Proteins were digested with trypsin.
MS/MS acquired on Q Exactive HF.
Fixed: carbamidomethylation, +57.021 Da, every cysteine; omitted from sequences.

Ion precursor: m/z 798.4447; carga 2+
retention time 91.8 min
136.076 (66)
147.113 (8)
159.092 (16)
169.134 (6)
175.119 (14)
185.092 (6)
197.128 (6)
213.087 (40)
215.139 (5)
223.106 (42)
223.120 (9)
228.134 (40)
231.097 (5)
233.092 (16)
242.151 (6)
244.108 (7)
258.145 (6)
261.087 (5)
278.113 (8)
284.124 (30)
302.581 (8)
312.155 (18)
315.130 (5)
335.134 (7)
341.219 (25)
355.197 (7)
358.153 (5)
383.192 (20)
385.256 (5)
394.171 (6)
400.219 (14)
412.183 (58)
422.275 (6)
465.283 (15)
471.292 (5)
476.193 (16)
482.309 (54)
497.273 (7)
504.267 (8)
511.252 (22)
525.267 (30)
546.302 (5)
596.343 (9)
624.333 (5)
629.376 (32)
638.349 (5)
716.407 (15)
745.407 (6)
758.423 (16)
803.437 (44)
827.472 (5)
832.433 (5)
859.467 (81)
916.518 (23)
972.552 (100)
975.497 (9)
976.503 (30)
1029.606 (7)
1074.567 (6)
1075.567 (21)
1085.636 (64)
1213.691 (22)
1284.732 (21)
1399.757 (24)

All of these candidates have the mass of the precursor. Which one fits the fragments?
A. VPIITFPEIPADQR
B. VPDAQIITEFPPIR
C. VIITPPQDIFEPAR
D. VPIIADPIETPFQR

Answer: B, VPDAQIITEFPPIR.

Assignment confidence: 0.99
Labelled peaks:
169.13: a2
175.12: y1
185.09: internal PD-CO
197.13: b2
213.09: internal PD
215.14: internal IT
231.10: internal TE
242.15: internal QI
284.12: internal PDA
312.16: b3
315.13: internal DAQ
355.20: a4
383.19: b4
385.26: y3
412.18: internal PDAQ
465.28: y4-NH3
482.31: y4
511.25: b5
525.27: internal PDAQI
596.34: a6
624.33: b6
629.38: y5
638.35: internal PDAQII
758.42: y6
859.47: y7
972.55: y8
1085.64: y9
1213.69: y10
1284.73: y11
1399.76: y12